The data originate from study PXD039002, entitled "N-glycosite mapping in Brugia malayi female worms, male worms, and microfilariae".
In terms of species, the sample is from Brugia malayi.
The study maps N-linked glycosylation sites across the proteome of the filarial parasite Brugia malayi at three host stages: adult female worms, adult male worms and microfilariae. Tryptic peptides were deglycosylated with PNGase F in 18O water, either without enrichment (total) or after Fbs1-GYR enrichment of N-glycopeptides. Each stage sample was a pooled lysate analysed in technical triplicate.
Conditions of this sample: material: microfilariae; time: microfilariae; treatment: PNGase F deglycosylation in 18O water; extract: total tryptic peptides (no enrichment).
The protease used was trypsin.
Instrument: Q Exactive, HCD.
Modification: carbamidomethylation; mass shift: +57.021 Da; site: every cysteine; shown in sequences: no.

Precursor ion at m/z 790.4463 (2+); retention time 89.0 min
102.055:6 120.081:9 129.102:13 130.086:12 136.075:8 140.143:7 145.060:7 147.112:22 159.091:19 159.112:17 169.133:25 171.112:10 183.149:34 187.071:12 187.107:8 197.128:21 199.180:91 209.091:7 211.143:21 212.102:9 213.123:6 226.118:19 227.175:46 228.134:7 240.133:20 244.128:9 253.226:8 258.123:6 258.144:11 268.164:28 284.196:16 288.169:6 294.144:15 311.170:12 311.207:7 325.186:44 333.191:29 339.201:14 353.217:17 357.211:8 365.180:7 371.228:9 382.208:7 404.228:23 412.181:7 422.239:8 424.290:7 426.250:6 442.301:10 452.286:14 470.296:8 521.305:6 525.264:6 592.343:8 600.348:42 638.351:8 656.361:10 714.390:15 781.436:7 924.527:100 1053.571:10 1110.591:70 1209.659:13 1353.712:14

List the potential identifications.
{"LLGSVGEPINPVAWK": 0.99}

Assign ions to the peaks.
imm E: 102.06
y1-H2O: 129.10
y1-NH3: 130.09
internal GS: 145.06
y1: 147.11
imm W: 159.09
internal SV-CO: 159.11
internal PV-CO: 169.13
internal LG: 171.11
internal PI-CO: 183.15
internal GE: 187.07
internal SV: 187.11
internal PV: 197.13
a2: 199.18
internal PI: 211.14
internal NP: 212.10
internal GSV-H2O: 226.12
b2: 227.18
internal IN: 228.13
internal LGS-H2O: 240.13
internal GSV: 244.13
internal AW: 258.12
internal LGS: 258.14
internal PVA: 268.16
b3: 284.20
internal NPV: 311.17
internal PIN: 325.19
y2: 333.19
b4-H2O: 353.22
internal LGSV: 357.21
b4: 371.23
internal NPVA: 382.21
y3: 404.23
internal PINP: 422.24
a5: 442.30
b5-H2O: 452.29
b5: 470.30
internal PINPV: 521.31
internal PINPVA: 592.34
y5: 600.35
b7-H2O: 638.35
b7: 656.36
y6: 714.39
precursor-H2O 2+: 781.44
y8: 924.53
y9: 1053.57
y10: 1110.59
y11: 1209.66
y13: 1353.71

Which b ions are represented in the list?
b2, b3, b4, b5 and b7.

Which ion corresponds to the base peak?
The signal at m/z 924.527 is annotated y8: the last 8 residues (PINPVAWK), charge 1+.

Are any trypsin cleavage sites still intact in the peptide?
Count: 0.

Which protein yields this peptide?
Acetyl-coenzyme A synthetase (Bma-acs-19, A0A1P6BVP6), residues 416 to 430.